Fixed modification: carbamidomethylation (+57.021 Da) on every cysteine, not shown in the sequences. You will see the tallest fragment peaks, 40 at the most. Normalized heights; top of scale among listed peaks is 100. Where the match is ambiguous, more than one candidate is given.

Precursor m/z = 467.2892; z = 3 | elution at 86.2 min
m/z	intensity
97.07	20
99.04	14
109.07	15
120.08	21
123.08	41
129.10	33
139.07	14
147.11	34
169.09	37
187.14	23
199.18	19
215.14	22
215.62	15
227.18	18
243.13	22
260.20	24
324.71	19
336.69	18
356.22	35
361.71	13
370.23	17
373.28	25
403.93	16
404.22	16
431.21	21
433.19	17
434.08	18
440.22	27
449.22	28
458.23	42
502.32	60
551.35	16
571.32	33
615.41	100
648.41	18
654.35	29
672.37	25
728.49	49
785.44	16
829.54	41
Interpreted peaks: y1-H2O at 129.10, y1 at 147.11, y3^2 at 187.14, internal-LI-CO at 199.18, internal-LT at 215.14, internal-LI at 227.18, internal-IE at 243.13, y2 at 260.20, b6^2 at 336.69, internal-LIE at 356.22, y3 at 373.28, b4-H2O at 440.22, b4 at 458.23, y4 at 502.32, b5 at 571.32, y5 at 615.41, b6-H2O at 654.35, b6 at 672.37, y6 at 728.49, b7 at 785.44, y7 at 829.54
Peptide call: KNQSLTLIELLK
Reliability: 0.99
PTMs: none
Theoretical neutral mass: 1398.8446 Da
Error: +0.8 ppm
Matched intensity: 65%
Bonds covered: 8 of 11
Neutral mass: 1398.846 Da
Residues the ladder does not order: K1-S4

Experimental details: The sample was taken from Homo sapiens. Recorded for this sample: strain: U2OS; treatment: hydroxyurea; time: 2 h; extract: His10-SUMO-2 conjugate purification (denaturing). Peptides were produced with trypsin as the protease. Ion dissociation was performed by HCD.